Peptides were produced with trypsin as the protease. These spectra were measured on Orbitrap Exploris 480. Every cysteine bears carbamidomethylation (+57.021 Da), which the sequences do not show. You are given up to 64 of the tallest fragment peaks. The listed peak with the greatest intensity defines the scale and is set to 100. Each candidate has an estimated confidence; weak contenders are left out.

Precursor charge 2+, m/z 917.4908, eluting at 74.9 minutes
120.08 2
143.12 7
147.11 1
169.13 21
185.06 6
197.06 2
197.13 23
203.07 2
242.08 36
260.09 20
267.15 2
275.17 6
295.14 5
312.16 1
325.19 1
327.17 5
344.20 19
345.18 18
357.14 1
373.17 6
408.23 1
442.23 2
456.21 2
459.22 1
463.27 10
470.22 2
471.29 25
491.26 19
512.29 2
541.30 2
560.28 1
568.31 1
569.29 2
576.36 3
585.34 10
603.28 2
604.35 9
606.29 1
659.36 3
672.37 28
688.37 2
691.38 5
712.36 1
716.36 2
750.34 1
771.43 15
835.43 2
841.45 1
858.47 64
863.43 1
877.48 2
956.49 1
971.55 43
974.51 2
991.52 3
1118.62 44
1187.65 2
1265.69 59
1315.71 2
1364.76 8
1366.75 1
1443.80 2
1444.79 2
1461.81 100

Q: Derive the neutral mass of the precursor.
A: Applying (m/z − 1.00728) × 2 yields 1832.967 Da.

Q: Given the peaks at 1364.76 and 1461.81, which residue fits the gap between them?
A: The residue matching the gap of 97.05 is proline (P), residue mass 97.05.

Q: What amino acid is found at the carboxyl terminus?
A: K (lysine).

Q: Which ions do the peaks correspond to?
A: 147.11 = y1 +K, 275.17 = y3 +GA, 471.29 = y5 +PV, 585.34 = y6 +N, 672.37 = y7 +S, 771.43 = y8 +V, 858.47 = y9 +S, 971.55 = y10 +I, 1118.62 = y11 +F, 1265.69 = y12 +F, 1364.76 = y13 +V, 1461.81 = y14 +P, 203.07 = b2 +DS, 260.09 = b3 +G, 373.17 = b4 +I, 470.22 = b5 +P, 569.29 = b6 +V, 716.36 = b7 +F, 863.43 = b8 +F, 568.31 = y6-NH3, 1443.80 = y14-H2O, 1444.79 = y14-NH3, 185.06 = b2-H2O, 242.08 = b3-H2O, 345.18 = a4, 442.23 = a5, 541.30 = a6, 688.37 = a7, 835.43 = a8, 169.13 = internal-PV-CO, 197.13 = internal-PV, 267.15 = internal-FF-CO, 295.14 = internal-FF, 325.19 = internal-PVGA, 344.20 = internal-PVF, 408.23 = internal-FFI, 491.26 = internal-PVFF, 604.35 = internal-PVFFI, 691.38 = internal-PVFFIS, 120.08 = imm F

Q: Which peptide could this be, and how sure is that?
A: DSGIPVFFISVSNPVGAK, 0.99

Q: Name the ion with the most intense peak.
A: The peak at m/z 1461.81 belongs to y14, i.e. the last 14 residues (PVFFISVSNPVGAK), charge 1+.